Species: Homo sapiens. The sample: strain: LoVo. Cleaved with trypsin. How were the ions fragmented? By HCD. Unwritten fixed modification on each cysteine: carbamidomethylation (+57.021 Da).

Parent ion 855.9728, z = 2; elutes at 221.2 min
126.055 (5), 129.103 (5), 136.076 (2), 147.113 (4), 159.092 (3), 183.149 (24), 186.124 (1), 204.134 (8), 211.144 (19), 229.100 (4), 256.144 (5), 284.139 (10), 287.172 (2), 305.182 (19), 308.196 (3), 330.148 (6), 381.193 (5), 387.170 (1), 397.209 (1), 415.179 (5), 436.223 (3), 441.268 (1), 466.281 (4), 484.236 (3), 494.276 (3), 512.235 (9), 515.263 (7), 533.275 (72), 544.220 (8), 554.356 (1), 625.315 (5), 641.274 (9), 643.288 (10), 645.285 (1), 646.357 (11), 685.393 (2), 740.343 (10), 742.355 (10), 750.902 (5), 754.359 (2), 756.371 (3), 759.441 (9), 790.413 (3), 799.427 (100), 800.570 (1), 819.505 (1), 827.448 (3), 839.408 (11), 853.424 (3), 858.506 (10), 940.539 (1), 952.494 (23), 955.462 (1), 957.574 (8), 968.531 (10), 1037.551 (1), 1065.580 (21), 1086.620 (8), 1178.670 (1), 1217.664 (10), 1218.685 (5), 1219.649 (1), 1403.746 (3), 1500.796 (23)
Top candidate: IPPWMEVVLIPMTGK
Confidence: high
Share of listed intensity explained: 90% | Protein's organism: Homo sapiens | Residues whose order the peaks leave open: none
Matched peaks:
129.103	y1-H2O
147.113	y1
159.092	immonium W
183.149	a2
186.124	y2-H2O
204.134	y2
211.144	b2
229.100	int. PM
256.144	int. PW-CO
284.139	int. PW
287.172	y3-H2O
305.182	y3
308.196	b3
330.148	int. PMT
381.193	int. PPW
387.170	int. PMTG
415.179	int. PWM
436.223	y4
441.268	int. EVVL
466.281	a4
494.276	b4
512.235	int. PPWM
515.263	y5-H2O
533.275	y5
544.220	int. PWME
625.315	b5
641.274	int. PPWME
643.288	int. PWMEV
646.357	y6
740.343	int. PPWMEV
742.355	int. PWMEVV
750.902	y13++
754.359	b6
759.441	y7
799.427	y14++
853.424	b7
858.506	y8
952.494	b8
957.574	y9
1065.580	b9
1086.620	y10
1178.670	b10
1217.664	y11
1403.746	y12
1500.796	y13